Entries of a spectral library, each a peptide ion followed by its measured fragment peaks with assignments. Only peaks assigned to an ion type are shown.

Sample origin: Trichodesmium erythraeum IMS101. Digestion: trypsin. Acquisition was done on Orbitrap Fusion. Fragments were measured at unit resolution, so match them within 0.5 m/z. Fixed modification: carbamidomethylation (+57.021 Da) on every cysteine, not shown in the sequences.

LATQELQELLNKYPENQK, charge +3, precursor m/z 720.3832
157.07[32.9%] a2
185.08[28.8%] b2
258.07[26.5%] y2-NH3 or a3
286.12[15.2%] b3
371.19[21.4%] y3-H2O
389.23[22.4%] y3
518.10[17.8%] y4
597.24[15.3%] y5-H2O
598.27[18.7%] y5-NH3
615.23[100.0%] y5
616.20[33.0%] y5 13C
714.60[20.2%] p-H2O 3+
778.32[69.4%] y6
779.22[20.9%] y6 13C
808.87[20.3%] y13 2+
873.37[29.1%] y14 2+
1020.43[46.6%] y8
1021.44[18.5%] y8 13C
1026.42[15.2%] b9
1133.45[27.6%] y9
P(correct): 99%

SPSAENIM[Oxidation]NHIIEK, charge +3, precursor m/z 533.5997
129.01[45.3%] y1-H2O
147.10[35.5%] y1
157.03[100.0%] a2
184.98[41.0%] b2
276.14[27.1%] y2
389.22[33.5%] y3
502.28[35.7%] y4
507.28[15.9%] y8 2+
564.30[18.2%] y9 2+
586.19[20.3%] b6
639.30[18.6%] y5
664.27[17.2%] y11 2+
707.79[33.6%] y12 2+
753.27[32.1%] y6
754.36[16.5%] y6 13C
900.44[41.7%] y7
901.42[17.7%] y7 13C
P(correct): 99%

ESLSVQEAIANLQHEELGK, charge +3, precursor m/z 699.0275
217.03[33.1%] b2
317.17[35.6%] y3
399.13[57.0%] b4-H2O
569.72[67.6%] y10 2+
644.17[58.9%] b6
712.25[83.4%] y6
726.22[39.1%] y13 2+
840.34[37.1%] y7
953.32[31.8%] y8
1067.40[83.5%] y9
1138.50[100.0%] y10
1139.47[78.5%] y10 13C
1251.58[55.6%] y11
1322.57[55.1%] y12
P(correct): 99%